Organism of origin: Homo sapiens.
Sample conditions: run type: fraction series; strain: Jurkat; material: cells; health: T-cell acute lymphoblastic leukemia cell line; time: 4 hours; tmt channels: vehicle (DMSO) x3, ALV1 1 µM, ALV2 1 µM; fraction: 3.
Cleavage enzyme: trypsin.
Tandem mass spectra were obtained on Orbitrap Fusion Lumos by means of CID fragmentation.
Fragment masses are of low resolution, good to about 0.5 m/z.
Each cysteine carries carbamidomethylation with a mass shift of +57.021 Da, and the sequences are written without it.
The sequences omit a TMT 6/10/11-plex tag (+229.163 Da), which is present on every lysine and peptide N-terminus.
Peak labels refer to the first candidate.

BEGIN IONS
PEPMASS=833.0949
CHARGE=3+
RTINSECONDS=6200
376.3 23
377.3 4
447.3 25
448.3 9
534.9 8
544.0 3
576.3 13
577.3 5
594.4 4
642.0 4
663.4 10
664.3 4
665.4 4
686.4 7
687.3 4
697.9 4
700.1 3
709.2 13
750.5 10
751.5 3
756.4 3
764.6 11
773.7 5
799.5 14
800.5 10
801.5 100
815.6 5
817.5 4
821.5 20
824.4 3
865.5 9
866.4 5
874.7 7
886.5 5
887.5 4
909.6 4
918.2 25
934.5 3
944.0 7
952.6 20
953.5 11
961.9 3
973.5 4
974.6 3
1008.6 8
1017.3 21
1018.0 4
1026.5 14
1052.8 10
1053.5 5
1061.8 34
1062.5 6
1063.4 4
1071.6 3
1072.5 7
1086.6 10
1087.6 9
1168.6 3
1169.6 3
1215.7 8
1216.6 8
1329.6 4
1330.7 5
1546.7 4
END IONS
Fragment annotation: y1 (376.3), y2 (447.3), y3 (576.3), y4 (663.4), y5 (750.5), y6 (865.5), y7 (952.6), y9 (1168.6), y10++ (642.0), b5 (686.4), b6 (799.5), b7 (886.5), b8 (973.5), b9 (1086.6), b10 (1215.7), b11 (1329.6), b12++ (709.2), b16++ (918.2), b18++ (1026.5), b19++ (1061.8), y7-H2O (934.5), b12-H2O++ (700.1), b13-H2O++ (764.6), y1 M+1 (377.3), y2 M+1 (448.3), y3 M+1 (577.3), y4 M+1 (664.3), b5 M+1 (687.3), y5 M+1 (751.5), y6 M+1 (866.4), b7 M+1 (887.5), y7 M+1 (953.5), b8 M+1 (974.6)
Peptide matches:
* ASQGLLSSIENSESDSSEAK, probability 99%
PTMs: only the fixed ones
Calculated mass: 2496.2597 Da
Mass error: +1.3 ppm
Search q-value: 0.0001
Taxon: Homo sapiens
Precursor neutral mass: 2496.263 Da
Residues whose order the peaks leave open: A1-L5